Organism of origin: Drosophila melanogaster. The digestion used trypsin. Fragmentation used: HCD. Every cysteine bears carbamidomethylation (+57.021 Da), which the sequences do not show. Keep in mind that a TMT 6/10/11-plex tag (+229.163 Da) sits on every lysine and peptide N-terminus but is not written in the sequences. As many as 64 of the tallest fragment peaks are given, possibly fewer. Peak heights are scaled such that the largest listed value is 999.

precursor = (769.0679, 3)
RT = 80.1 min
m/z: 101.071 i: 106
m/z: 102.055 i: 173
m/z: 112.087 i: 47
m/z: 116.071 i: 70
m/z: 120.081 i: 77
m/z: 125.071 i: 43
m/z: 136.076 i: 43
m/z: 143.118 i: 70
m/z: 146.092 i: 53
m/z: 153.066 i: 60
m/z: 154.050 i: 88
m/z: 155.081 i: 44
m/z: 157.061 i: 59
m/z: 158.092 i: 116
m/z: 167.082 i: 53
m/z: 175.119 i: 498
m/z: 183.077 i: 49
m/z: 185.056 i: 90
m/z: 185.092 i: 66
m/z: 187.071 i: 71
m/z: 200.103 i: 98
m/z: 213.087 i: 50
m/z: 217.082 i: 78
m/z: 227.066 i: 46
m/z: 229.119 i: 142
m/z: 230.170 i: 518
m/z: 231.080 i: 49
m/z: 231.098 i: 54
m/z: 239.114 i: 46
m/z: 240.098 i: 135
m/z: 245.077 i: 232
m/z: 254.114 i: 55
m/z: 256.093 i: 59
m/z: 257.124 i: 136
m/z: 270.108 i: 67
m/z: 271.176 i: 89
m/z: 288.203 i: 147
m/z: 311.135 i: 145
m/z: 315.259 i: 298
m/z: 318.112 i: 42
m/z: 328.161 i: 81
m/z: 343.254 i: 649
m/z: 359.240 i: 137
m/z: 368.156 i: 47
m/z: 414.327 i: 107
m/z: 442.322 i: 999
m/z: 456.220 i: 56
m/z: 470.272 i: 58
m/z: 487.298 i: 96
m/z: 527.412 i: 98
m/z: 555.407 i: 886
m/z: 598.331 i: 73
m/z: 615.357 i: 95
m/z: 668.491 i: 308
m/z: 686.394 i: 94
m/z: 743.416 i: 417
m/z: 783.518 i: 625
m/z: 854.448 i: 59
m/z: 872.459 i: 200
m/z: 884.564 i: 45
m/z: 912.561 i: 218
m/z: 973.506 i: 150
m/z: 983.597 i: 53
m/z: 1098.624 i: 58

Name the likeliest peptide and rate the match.
IVILDEADSM(+15.99)TEGAQQALR
Confidence: 99%

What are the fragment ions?
Q immonium at 101.071, E immonium at 102.055, R-NH3 immonium at 112.087, y1-NH3 at 158.092, y1 at 175.119, internal AD at 187.071, internal AQ at 200.103, internal TE-H2O at 213.087, internal DE-CO at 217.082, internal DE-H2O at 227.066, internal LD at 229.119, intact tag at 230.170, internal TE at 231.098, internal DE at 245.077, internal QQ at 257.124, y2-NH3 at 271.176, y2 at 288.203, a1 at 315.259, internal AQQ at 328.161, b1 at 343.254, y3 at 359.240, a2 at 414.327, b2 at 442.322, y4-NH3 at 470.272, y4 at 487.298, a3 at 527.412, b3 at 555.407, y5-NH3 at 598.331, y5 at 615.357, b4 at 668.491, y6 at 686.394, y7 at 743.416, b5 at 783.518, y8-H2O at 854.448, y8 at 872.459, a6 at 884.564, b6 at 912.561, y9 at 973.506, b7 at 983.597, b8 at 1098.624

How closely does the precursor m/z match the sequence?
Compared with the calculated m/z (769.0684), the error amounts to -0.7 ppm.

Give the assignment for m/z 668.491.
The peak at m/z 668.491 is b4: the first 4 residues (IVIL), charge 1+.